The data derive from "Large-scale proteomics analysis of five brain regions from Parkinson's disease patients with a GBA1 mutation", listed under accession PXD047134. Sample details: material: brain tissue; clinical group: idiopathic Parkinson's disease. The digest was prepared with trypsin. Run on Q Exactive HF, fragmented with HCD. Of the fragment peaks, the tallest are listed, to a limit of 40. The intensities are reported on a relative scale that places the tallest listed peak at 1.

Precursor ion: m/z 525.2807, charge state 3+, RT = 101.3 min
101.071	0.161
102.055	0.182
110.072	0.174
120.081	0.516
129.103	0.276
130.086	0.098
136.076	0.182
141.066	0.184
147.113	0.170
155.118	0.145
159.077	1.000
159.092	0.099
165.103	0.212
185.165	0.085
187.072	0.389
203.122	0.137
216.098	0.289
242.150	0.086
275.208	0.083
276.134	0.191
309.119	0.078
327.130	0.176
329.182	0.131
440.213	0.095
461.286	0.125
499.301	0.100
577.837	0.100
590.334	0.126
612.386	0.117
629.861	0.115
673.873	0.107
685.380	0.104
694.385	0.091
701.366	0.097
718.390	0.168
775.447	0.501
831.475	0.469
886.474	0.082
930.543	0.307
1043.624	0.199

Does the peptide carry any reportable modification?
No, none to report.

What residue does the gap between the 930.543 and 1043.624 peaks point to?
The gap is 113.081, which matches leucine or isoleucine (L/I), residue mass 113.084.

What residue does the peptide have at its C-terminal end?
Residue: lysine (K).

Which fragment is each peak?
147.113  y1
275.208  y2
461.286  y3
590.334  y4
718.390  y5
831.475  y6
930.543  y7
1043.624  y8
629.861  y10++
694.385  y11++
187.072  b2
129.103  y1-H2O
130.086  y1-NH3
701.366  y5-NH3
577.837  y9-NH3++
685.380  y11-H2O++
159.077  a2
216.098  int SQ
242.150  int QL
329.182  int SQL
101.071  immonium Q
102.055  immonium E
159.092  immonium W

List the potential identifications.
DAESQLVLQEWKK (99%)

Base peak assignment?
m/z: 159.077 | Ion: a2 | Description: the first 2 residues (DA), charge 1+, minus CO

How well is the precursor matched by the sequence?
The theoretical value, m/z 525.2789, yields a relative error of +3.5 ppm.